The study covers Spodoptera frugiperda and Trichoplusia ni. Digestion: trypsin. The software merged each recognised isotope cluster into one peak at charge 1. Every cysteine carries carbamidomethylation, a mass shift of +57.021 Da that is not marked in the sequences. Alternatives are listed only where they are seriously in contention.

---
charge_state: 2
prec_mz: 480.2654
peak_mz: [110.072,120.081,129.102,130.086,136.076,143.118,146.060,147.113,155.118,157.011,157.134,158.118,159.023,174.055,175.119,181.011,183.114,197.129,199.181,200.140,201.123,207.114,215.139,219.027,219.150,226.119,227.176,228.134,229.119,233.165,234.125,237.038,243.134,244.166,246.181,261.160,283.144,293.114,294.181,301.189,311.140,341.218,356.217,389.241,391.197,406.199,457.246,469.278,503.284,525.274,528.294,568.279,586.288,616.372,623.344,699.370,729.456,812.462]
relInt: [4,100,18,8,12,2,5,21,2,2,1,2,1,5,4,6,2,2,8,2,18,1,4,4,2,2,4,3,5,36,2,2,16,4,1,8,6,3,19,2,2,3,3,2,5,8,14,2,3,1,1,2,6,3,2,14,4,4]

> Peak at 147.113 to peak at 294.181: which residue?
The distance between the peaks is 147.068, which fits the residue mass of phenylalanine (F), 147.068.

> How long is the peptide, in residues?
7 residues long.

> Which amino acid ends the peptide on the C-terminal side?
Lysine, K.

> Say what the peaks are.
F immonium = 120.081, y1-H2O = 129.102, y1-NH3 = 130.086, Y immonium = 136.076, y1 = 147.113, LL-CO internal = 199.181, LE-CO internal = 215.139, LL internal = 227.176, a2 = 233.165, LE internal = 243.134, b2 = 261.160, YF-CO internal = 283.144, EY internal = 293.114, y2 = 294.181, YF internal = 311.140, LLE internal = 356.217, LEY internal = 406.199, y3 = 457.246, b4 = 503.284, y4-H2O = 568.279, y4 = 586.288, y5 = 699.370, y6 = 812.462

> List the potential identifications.
FLLEYFK [99%]